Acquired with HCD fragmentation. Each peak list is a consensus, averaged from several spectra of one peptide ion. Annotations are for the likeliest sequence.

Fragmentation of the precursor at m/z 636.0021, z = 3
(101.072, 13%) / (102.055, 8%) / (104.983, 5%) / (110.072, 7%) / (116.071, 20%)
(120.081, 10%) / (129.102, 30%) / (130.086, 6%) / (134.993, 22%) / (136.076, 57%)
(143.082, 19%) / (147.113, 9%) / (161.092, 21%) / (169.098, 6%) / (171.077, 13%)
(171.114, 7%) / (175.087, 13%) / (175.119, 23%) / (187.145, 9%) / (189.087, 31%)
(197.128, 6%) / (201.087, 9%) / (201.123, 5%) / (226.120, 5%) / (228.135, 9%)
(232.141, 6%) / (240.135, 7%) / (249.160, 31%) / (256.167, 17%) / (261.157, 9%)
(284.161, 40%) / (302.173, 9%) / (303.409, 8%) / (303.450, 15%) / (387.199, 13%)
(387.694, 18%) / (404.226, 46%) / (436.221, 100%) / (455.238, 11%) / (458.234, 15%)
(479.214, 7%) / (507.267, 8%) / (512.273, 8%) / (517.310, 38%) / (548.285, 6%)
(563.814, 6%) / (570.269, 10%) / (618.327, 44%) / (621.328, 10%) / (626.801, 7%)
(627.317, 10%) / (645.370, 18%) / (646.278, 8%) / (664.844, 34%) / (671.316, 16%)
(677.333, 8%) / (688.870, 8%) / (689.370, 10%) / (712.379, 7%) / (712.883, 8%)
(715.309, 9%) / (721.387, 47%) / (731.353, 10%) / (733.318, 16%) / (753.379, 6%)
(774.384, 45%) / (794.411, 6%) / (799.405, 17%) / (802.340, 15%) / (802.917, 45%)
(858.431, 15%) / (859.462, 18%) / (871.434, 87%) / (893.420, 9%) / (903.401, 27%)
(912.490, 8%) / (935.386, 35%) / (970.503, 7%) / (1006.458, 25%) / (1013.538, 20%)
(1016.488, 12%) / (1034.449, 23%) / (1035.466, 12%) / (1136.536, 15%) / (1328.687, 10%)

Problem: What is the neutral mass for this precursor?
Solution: Subtract 1.00728 from the m/z and multiply the result by 3: 1904.984 Da.

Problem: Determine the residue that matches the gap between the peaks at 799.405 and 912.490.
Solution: Observed 113.085, residue mass 113.084, matched to leucine or isoleucine (L/I).

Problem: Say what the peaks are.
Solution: 147.11 = y1 | 261.16 = y2 | 455.24 = y4 | 570.27 = y5 | 671.32 = y6 | 799.41 = y7 | 912.49 = y8 | 1013.54 = y9 | 507.27 = y9^2+ | 563.81 = y10^2+ | 621.33 = y11^2+ | 1328.69 = y12 | 664.84 = y12^2+ | 721.39 = y13^2+ | 802.92 = y14^2+ | 859.46 = y15^2+ | 189.09 = b2 | 302.17 = b3 | 129.10 = y1-H2O | 130.09 = y1-NH3 | 712.38 = y13-H2O^2+ | 794.41 = y14-NH3^2+ | 171.08 = b2-H2O | 284.16 = b3-H2O | 871.43 = b16-H2O^2+ | 161.09 = a2 | 201.12 = int LS | 479.21 = int YLSD | 110.07 = immonium H | 136.08 = immonium Y | 712.88 = y13-H2O^2+ M+1

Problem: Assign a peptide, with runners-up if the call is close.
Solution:
1) STLYLSDITIKTN(deam)GHNK	confident

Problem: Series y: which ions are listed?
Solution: y1, y2, y4, y5, y6, y7, y8, y9, y10, y11, y12, y13, y14 and y15.